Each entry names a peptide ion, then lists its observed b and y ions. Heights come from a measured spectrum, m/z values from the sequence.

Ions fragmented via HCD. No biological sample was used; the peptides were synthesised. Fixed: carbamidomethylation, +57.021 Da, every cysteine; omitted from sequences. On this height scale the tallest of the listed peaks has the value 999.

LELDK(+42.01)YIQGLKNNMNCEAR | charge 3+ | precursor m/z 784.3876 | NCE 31
175.119 / 200 "y1"
243.134 / 999 "b2"
246.156 / 230 "y2"
356.218 / 30 "b3"
375.199 / 40 "y3"
471.245 / 30 "b4"
535.229 / 90 "y4"
568.750 / 190 "y9^2"
625.292 / 30 "y10^2"
649.272 / 260 "y5"
653.803 / 210 "y11^2"
717.832 / 260 "y12^2"
774.375 / 589 "y13^2"
780.313 / 180 "y6"
804.414 / 90 "b6"
855.906 / 719 "y14^2"
894.356 / 300 "y7"
940.959 / 490 "y15^2"
998.472 / 659 "y16^2"
1008.399 / 659 "y8"
1055.014 / 789 "y17^2"
1119.536 / 220 "y18^2"
1136.494 / 390 "y9"
1249.578 / 90 "y10"
1306.599 / 470 "y11"
1434.658 / 310 "y12"
1547.742 / 90 "y13"
1710.805 / 30 "y14"

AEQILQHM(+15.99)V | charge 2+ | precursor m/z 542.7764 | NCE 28
118.086 / 20 "y1"
201.087 / 639 "b2"
265.122 / 120 "y2"
322.165 / 100 "y5^2"
329.146 / 999 "b3"
402.181 / 669 "y3"
442.230 / 290 "b4"
442.737 / 160 "y7^2"
484.237 / 30 "b8^2"
530.239 / 340 "y4"
555.314 / 90 "b5"
643.323 / 979 "y5"
756.407 / 759 "y6"
884.466 / 360 "y7"

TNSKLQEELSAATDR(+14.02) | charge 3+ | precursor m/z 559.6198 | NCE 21
189.135 / 30 "y1"
216.098 / 120 "b2"
274.145 / 20 "y5^2"
303.130 / 20 "b3"
304.162 / 40 "y2"
317.661 / 160 "y6^2"
336.687 / 20 "b6^2"
374.203 / 120 "y7^2"
401.209 / 70 "b7^2"
405.209 / 270 "y3"
431.225 / 20 "b4"
438.725 / 20 "y8^2"
465.730 / 470 "b8^2"
476.246 / 649 "y4"
503.246 / 20 "y9^2"
522.272 / 490 "b9^2"
544.309 / 20 "b5"
547.283 / 539 "y5"
565.788 / 330 "b10^2"
567.275 / 10 "y10^2"
601.307 / 110 "b11^2"
634.315 / 999 "y6"
636.825 / 100 "b12^2"
672.367 / 50 "b6"
687.349 / 20 "b13^2"
687.865 / 40 "y12^2"
731.381 / 360 "y13^2"
747.400 / 190 "y7"
788.402 / 50 "y14^2"
801.410 / 40 "b7"
876.442 / 30 "y8"
930.453 / 310 "b8"
1005.485 / 20 "y9"
1043.537 / 90 "b9"
1130.569 / 10 "b10"

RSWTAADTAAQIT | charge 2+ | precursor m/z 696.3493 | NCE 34
120.066 / 130 "y1"
233.150 / 280 "y2"
337.174 / 90 "b6^2"
361.208 / 30 "y3"
394.688 / 80 "b7^2"
430.220 / 60 "b3"
432.245 / 10 "y4"
445.212 / 460 "b8^2"
480.730 / 160 "b9^2"
516.249 / 70 "b10^2"
531.267 / 80 "b4"
580.278 / 10 "b11^2"
602.305 / 280 "b5"
636.820 / 50 "b12^2"
673.342 / 290 "b6"
788.369 / 679 "b7"
861.431 / 30 "y9"
889.416 / 390 "b8"
960.453 / 649 "b9"
1031.490 / 649 "b10"
1159.549 / 999 "b11"

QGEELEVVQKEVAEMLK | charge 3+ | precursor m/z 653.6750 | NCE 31
147.113 / 649 "y1"
186.087 / 60 "b2"
260.197 / 450 "y2"
391.237 / 200 "y3"
474.265 / 280 "y8^2"
520.280 / 230 "y4"
538.294 / 260 "y9^2"
587.829 / 579 "y10^2"
591.317 / 490 "y5"
637.363 / 799 "y11^2"
690.385 / 519 "y6"
701.884 / 849 "y12^2"
758.426 / 999 "y13^2"
819.428 / 729 "y7"
822.948 / 450 "y14^2"
887.469 / 210 "y15^2"
915.979 / 340 "y16^2"
947.523 / 619 "y8"
1075.582 / 430 "y9"
1174.650 / 320 "y10"

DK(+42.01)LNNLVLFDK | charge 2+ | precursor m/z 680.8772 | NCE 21
147.113 / 80 "y1"
262.140 / 320 "y2"
286.140 / 679 "b2"
399.224 / 260 "b3"
409.208 / 410 "y3"
513.267 / 30 "b4"
522.292 / 609 "y4"
621.361 / 170 "y5"
623.364 / 190 "y10^2"
627.310 / 40 "b5"
734.445 / 110 "y6"
740.394 / 100 "b6"
839.462 / 230 "b7"
848.488 / 150 "y7"
952.546 / 130 "b8"
962.531 / 609 "y8"
1075.615 / 999 "y9"
1099.615 / 140 "b9"
1214.642 / 90 "b10"
1245.720 / 30 "y10"

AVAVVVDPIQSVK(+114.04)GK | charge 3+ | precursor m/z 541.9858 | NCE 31
147.113 / 30 "y1"
171.113 / 999 "b2"
204.134 / 140 "y2"
242.150 / 509 "b3"
341.218 / 270 "b4"
380.719 / 40 "y6^2"
437.261 / 20 "y7^2"
440.287 / 150 "b5"
446.272 / 310 "y3"
485.788 / 709 "y8^2"
539.355 / 40 "b6"
543.301 / 270 "y9^2"
545.341 / 130 "y4"
592.835 / 80 "y10^2"
632.373 / 480 "y5"
642.370 / 130 "y11^2"
654.382 / 150 "b7"
691.904 / 20 "y12^2"
727.422 / 40 "y13^2"
751.435 / 50 "b8"
760.431 / 529 "y6"
864.519 / 10 "b9"
873.515 / 70 "y7"
970.568 / 500 "y8"
1085.595 / 310 "y9"
1184.663 / 130 "y10"
1283.732 / 30 "y11"

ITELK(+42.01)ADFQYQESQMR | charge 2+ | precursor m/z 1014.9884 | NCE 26
215.139 / 70 "b2"
344.182 / 120 "b3"
521.250 / 250 "y4"
627.371 / 120 "b5"
650.293 / 180 "y5"
698.408 / 80 "b6"
778.351 / 280 "y6"
786.859 / 120 "y12^2"
813.435 / 90 "b7"
941.415 / 460 "y7"
1069.473 / 310 "y8"
1216.542 / 270 "y9"
1331.568 / 679 "y10"
1402.606 / 999 "y11"
1572.711 / 310 "y12"

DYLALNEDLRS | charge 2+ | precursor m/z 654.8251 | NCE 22
262.151 / 90 "y2"
279.098 / 679 "b2"
375.235 / 90 "y3"
392.182 / 579 "b3"
423.719 / 30 "y7^2"
459.238 / 20 "y8^2"
463.219 / 539 "b4"
490.262 / 100 "y4"
515.780 / 350 "y9^2"
576.303 / 210 "b5"
597.312 / 20 "y10^2"
602.304 / 130 "b10^2"
619.305 / 160 "y5"
690.346 / 30 "b6"
733.348 / 799 "y6"
819.388 / 40 "b7"
846.432 / 779 "y7"
917.469 / 999 "y8"
934.415 / 30 "b8"
1030.553 / 260 "y9"
1047.499 / 30 "b9"

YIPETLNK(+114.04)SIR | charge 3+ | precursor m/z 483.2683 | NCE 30
175.119 / 80 "y1"
277.155 / 110 "b2"
288.203 / 50 "y2"
309.190 / 20 "y4^2"
366.212 / 20 "y5^2"
375.235 / 160 "y3"
422.754 / 10 "y6^2"
473.277 / 40 "y7^2"
537.799 / 20 "y8^2"
586.325 / 999 "y9^2"
617.373 / 80 "y4"
642.867 / 10 "y10^2"
731.416 / 200 "y5"
844.500 / 120 "y6"
945.548 / 360 "y7"
1074.590 / 140 "y8"

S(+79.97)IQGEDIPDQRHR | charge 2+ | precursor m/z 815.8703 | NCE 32
175.119 / 450 "y1"
312.178 / 210 "y2"
404.712 / 180 "y6^2"
409.148 / 30 "b3"
461.254 / 999 "y7^2"
466.170 / 30 "b4"
518.768 / 150 "y8^2"
596.338 / 609 "y4"
611.800 / 170 "y10^2"
675.829 / 180 "y11^2"
711.365 / 30 "y5"
732.371 / 300 "y12^2"
808.417 / 230 "y6"
921.501 / 100 "y7"
1222.592 / 70 "y10"